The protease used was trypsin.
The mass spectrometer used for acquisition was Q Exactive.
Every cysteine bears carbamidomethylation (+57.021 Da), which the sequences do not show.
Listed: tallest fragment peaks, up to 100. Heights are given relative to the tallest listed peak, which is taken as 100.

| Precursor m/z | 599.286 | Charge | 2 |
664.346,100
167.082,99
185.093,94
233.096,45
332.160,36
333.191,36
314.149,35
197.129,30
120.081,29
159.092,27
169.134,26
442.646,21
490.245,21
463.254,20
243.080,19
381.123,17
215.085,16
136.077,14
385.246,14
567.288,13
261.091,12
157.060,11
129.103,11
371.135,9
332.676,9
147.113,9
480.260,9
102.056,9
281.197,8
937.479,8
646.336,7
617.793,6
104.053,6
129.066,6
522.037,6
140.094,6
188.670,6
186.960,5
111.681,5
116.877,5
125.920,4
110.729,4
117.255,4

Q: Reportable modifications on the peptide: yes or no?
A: No, none.

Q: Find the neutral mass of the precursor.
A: Computed: 1196.557 Da. Method: (m/z − 1.00728) × 2.

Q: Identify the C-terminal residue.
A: K = lysine.

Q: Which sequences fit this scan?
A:
1. EMSSVPSFWK, 0.99

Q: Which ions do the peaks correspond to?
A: 102.056 a1 | 104.053 Imm-M | 120.081 Imm-F | 129.103 y1-18 | 147.113 y1 | 159.092 Imm-W | 233.096 a2 | 243.080 b2-18 | 261.091 b2 | 314.149 internal PSF-18 | 332.160 internal PSF | 332.676 y5^2+ | 333.191 y2 | 480.260 y3 | 567.288 y4 | 646.336 y5-18 | 664.346 y5 | 937.479 y8

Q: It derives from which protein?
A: ABC transmembrane type-1 domain-containing protein (HMPREF9195_01700, A0AA87NKM7, Treponema medium), residues 18 to 27.

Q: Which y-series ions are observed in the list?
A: y1, y2, y3, y4, y5 and y8.